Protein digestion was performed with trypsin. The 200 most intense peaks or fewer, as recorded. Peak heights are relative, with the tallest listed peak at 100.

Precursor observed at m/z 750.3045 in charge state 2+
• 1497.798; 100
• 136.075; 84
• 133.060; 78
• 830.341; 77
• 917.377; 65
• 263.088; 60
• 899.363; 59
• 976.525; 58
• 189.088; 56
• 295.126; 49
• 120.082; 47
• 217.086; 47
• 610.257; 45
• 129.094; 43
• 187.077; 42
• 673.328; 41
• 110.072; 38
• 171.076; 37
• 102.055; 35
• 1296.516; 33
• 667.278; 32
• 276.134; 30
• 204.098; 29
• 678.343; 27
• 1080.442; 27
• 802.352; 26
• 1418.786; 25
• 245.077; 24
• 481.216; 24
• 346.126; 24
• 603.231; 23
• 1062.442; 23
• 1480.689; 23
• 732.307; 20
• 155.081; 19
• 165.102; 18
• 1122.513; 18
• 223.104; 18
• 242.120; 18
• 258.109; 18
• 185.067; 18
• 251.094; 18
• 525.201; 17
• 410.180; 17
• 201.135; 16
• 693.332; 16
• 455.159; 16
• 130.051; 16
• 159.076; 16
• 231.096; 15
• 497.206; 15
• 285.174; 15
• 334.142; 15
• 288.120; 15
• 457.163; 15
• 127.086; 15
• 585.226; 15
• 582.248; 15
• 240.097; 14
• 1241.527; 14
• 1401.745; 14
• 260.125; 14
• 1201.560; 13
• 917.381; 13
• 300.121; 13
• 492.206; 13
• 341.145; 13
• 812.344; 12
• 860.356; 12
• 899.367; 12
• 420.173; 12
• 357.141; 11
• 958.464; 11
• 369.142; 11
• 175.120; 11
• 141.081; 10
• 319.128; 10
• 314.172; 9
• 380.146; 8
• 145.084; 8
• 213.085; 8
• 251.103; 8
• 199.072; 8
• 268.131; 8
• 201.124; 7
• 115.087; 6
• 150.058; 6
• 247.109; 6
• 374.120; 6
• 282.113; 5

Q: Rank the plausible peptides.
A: HSGQAEGYSYTDAN
Confidence: very high
Also possible: none close

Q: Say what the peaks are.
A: 102.055 E immonium, 110.072 H immonium, 133.060 y1, 136.075 Y immonium, 204.098 y2, 240.097 AEG-H2O internal, 258.109 AEG internal, 288.120 TDA internal, 319.128 y3, 334.142 b7^2+, 380.146 YTD internal, 410.180 b4, 420.173 y4, 481.216 b5, 582.248 b11-H2O^2+, 610.257 b6, 667.278 b7, 802.352 a8, 812.344 b8-H2O, 830.341 b8, 899.363 b9-H2O, 917.377 b9, 1062.442 b10-H2O, 1080.442 b10, 1296.516 b12

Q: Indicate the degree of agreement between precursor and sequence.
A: Theoretical m/z = 750.3053, thus error = -1.1 ppm.